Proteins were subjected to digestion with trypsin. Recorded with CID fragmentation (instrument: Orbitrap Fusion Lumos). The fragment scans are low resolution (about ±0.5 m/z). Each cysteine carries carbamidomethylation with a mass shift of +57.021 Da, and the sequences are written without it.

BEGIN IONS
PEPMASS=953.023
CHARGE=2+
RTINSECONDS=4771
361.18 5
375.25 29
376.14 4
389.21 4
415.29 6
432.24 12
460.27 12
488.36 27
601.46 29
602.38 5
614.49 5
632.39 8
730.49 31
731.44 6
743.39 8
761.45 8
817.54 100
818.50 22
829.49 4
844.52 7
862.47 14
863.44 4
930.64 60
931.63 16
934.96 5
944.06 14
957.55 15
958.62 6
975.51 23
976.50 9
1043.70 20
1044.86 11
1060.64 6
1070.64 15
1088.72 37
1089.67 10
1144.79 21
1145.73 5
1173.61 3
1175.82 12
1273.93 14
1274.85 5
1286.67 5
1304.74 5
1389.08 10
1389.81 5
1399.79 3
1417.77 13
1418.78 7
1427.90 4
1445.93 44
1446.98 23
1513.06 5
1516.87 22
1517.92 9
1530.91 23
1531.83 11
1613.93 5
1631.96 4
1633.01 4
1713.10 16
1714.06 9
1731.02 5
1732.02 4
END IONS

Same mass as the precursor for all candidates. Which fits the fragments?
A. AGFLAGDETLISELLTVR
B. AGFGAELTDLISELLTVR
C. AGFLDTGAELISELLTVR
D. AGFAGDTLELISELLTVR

(A)

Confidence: 99%
Explained peaks:
y7: 817.54
y8: 930.64
y13: 1445.93
b11: 1088.72
y6: 730.49
y3: 375.25
y5: 601.46
y4: 488.36
y13 13C: 1446.98
b10: 975.51
b15: 1530.91
y7 13C: 818.50
y14: 1516.87
y10: 1144.79
y9: 1043.70
b17-H2O: 1713.10
y8 13C: 931.63
b10-H2O: 957.55
b11-H2O: 1070.64
y11: 1273.93
p-H2O++: 944.06
b9: 862.47
b14: 1417.77
b5: 460.27
a5: 432.24
y9 13C: 1044.86
b15 13C: 1531.83
b11 13C: 1089.67
b17-H2O 13C: 1714.06
b10 13C: 976.50
y14 13C: 1517.92
b7: 632.39
b8: 761.45
b8-H2O: 743.39
b9-H2O: 844.52
b14 13C: 1418.78
y6 13C: 731.44
a11: 1060.64
b10-H2O 13C: 958.62
a4: 361.18
b16-H2O: 1613.93
y10 13C: 1145.73
b17: 1731.02
b13-H2O: 1286.67
b13: 1304.74
y11 13C: 1274.85
b7-H2O: 614.49
y5 13C: 602.38
a14: 1389.81
b17 13C: 1732.02
b16: 1631.96
y3 13C: 376.14
b4: 389.21
y13-H2O: 1427.90
b9 13C: 863.44
b16 13C: 1633.01
b14-H2O: 1399.79